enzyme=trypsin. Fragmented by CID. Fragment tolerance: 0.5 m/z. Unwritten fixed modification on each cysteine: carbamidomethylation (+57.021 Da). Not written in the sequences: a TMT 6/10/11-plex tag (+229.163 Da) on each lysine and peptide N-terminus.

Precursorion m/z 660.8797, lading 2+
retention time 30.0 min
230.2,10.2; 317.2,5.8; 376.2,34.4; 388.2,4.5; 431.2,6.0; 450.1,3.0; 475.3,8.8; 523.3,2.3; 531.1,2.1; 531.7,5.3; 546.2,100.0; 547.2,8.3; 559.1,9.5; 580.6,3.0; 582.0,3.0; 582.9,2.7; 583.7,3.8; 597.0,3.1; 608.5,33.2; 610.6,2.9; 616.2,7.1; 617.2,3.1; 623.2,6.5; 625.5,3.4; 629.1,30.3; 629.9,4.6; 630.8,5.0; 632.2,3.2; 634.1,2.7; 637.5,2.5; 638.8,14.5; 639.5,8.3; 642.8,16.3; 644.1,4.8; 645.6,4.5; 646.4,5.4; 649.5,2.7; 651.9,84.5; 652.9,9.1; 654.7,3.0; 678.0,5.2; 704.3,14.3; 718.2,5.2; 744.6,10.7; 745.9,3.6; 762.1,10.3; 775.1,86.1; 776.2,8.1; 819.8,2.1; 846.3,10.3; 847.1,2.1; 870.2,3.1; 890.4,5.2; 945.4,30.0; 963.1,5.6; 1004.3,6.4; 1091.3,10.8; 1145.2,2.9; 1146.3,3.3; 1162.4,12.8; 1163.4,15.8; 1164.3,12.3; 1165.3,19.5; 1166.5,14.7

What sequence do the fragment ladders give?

Since the precursor at m/z 660.8797 has charge 2+, its neutral mass is 1319.745 Da.

y ions read from the C-terminal end; the starting point is water plus a proton (19.018):
y1 376.2: +357.2 = K(+229.16)
y2 475.3: +99.1 = V
y3 546.2: +70.9 = A
y? 890.4: +344.2 = a gap (residues unknown)
y? 1004.3: +113.9 = N
Step from the last y ion to MH+: 316.5 = S with the terminal +229.16

Reading the b ions from the N-terminus, with a proton (1.007) as the start:
b1 317.2: +316.2 = S with the terminal +229.16
b2 431.2: +114.0 = N
b3 559.1: +127.9 = Q
b5 775.1: +216.0 = a gap that fits D + T, or E + S (order open)
b6 846.3: +71.2 = A
b7 945.4: +99.1 = V
The whole peptide (MH+ - H2O) lies 357.3 above the last b ion, matching K(+229.16)

These steps get as far as SNQ(216.0 Da)AVK, leaving the gaps open.

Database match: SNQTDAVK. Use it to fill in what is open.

TD accounts for the 216.0 gap (calc. 216.075).
Calculated mass 1319.745 Da; observed 1319.745 Da.

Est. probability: 98%
Peaks accounted for: 376.2 is y1; 475.3 is y2; 546.2 is y3; 890.4 is y6; 1004.3 is y7; 317.2 is b1; 431.2 is b2; 559.1 is b3; 775.1 is b5; 846.3 is b6; 945.4 is b7; 644.1 is y4-17; 632.2 is a4; 651.9 is prec-18^2; 547.2 is y3 13C; 776.2 is b5 13C; 847.1 is b6 13C